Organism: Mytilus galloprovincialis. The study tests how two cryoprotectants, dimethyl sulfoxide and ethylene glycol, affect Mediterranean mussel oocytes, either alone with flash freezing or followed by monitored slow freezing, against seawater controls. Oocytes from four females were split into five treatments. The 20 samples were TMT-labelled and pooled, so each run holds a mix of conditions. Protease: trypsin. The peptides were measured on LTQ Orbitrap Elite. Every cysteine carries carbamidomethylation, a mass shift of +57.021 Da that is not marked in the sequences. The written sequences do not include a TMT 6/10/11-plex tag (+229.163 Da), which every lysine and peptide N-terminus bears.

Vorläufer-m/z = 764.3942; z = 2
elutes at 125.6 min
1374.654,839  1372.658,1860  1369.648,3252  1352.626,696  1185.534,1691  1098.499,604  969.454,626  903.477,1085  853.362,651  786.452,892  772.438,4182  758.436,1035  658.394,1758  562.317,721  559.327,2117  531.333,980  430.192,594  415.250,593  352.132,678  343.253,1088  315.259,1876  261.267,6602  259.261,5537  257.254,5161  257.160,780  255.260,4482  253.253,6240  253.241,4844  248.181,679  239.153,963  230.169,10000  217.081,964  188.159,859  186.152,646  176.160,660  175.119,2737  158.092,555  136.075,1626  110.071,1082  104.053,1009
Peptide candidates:
1) ISEVNMYGMVR - 0.99
PTMs: only the fixed ones
Chemical formula: C63[13C]4H111N16[15N]O19S2
Backbone bonds with an ion: 7 of 10
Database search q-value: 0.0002
Protein match: 3-hydroxybutyrate dehydrogenase (MGAL_10B064348, A0A8B6HRV9)
Protein positions: 167-177
Peak identities:
  175.119 y1
  969.454 y8
  1098.499 y9
  1185.534 y10
  343.253 b1
  559.327 b3
  658.394 b4
  772.438 b5
  903.477 b6
  158.092 y1-NH3
  257.160 y2-NH3
  853.362 y7-NH3
  315.259 a1
  531.333 a3
  352.132 int MYG
  430.192 int SEVN
  104.053 immonium M
  136.075 immonium Y
  230.169 tag ion